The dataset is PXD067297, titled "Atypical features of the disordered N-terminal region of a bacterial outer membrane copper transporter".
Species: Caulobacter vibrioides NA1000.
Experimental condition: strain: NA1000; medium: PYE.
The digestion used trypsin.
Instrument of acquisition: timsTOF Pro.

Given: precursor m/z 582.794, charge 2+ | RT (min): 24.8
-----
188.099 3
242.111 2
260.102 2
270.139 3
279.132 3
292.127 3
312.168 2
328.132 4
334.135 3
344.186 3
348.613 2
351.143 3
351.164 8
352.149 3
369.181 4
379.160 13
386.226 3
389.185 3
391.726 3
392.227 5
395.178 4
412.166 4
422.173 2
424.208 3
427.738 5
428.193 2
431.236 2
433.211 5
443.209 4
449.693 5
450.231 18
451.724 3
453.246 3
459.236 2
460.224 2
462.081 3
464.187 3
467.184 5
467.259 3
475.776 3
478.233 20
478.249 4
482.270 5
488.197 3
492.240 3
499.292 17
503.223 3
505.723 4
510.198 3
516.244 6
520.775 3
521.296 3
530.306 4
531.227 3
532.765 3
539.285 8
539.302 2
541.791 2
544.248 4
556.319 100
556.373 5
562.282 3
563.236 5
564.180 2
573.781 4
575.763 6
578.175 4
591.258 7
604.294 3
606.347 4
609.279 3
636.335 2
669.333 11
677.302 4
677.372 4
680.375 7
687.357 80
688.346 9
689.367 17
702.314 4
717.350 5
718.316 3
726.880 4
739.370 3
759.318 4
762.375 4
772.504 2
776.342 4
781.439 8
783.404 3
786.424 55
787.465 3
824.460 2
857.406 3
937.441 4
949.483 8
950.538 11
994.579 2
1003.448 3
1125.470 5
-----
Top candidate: SGAYVMGPQVR
Confidence: secure
Could also be: -
Mods: none
Formula: C50H81N15O15S
Share of listed intensity explained: 53%
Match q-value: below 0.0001
Protein: 3-amino-5-hydroxybenzoic acid synthase family (CCNA_03726, A0A0H3CCY7)
Taxon: Caulobacter vibrioides
Residues the ladder does not order: G2-A3, P8-R11
Fragment matches: 292.13: int(GAY), 344.19: y6++, 351.16: a4, 379.16: b4, 450.23: a5, 460.22: b5-H2O, 478.23: b5, 482.27: y4-NH3, 499.29: y4, 539.29: y10++, 539.30: y5-NH3, 556.32: y5, 573.78: prec-H2O++, 591.26: b6-H2O, 609.28: b6, 687.36: y6, 786.42: y7, 949.48: y8